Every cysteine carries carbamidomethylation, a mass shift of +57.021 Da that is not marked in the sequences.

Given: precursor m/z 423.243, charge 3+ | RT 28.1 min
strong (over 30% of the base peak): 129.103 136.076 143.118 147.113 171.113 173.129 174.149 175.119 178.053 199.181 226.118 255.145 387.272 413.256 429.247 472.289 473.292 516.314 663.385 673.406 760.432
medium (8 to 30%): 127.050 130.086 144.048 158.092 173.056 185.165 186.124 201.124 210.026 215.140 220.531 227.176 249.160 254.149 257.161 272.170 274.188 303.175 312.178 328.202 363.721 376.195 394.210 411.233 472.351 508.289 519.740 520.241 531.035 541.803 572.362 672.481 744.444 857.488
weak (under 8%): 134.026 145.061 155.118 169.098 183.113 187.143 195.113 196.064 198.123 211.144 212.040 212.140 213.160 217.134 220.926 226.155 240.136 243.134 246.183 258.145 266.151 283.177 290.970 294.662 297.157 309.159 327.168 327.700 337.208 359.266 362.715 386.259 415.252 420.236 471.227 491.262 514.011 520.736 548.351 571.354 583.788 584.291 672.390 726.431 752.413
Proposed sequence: GKPQPPFEIVR
ID confidence: near certain, 99%
Modified residues: none
Molecular formula: C59H94N16O15
Calculated mass: 1266.7085 Da
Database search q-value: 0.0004
Neutral mass: 1266.707 Da
Order not fixed by the main ion series: G1-K2
Marked peaks: 175.119 y1; 274.188 y2; 387.272 y3; 516.314 y4; 663.385 y5; 760.432 y6; 857.488 y7; 429.247 y7 2+; 541.803 y9 2+; 186.124 b2; 283.177 b3; 411.233 b4; 508.289 b5; 303.175 b6 2+; 752.413 b7; 158.092 y1-NH3; 257.161 y2-NH3; 169.098 b2-NH3; 266.151 b3-NH3; 394.210 b4-NH3; 491.262 b5-NH3; 294.662 b6-NH3 2+; 471.227 int. PPFE

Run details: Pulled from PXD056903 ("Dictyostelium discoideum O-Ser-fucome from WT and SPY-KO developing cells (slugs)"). The sample comes from Dictyostelium discoideum. Recorded for this sample: strain: AX3; genotype: wild type; treatment: immunoprecipitation with anti-O-Ser-fucose antibody; extract: anti-FOS immunoprecipitate. For digestion, trypsin was used. Fragmentation was carried out by HCD, with Q Exactive Plus as the instrument.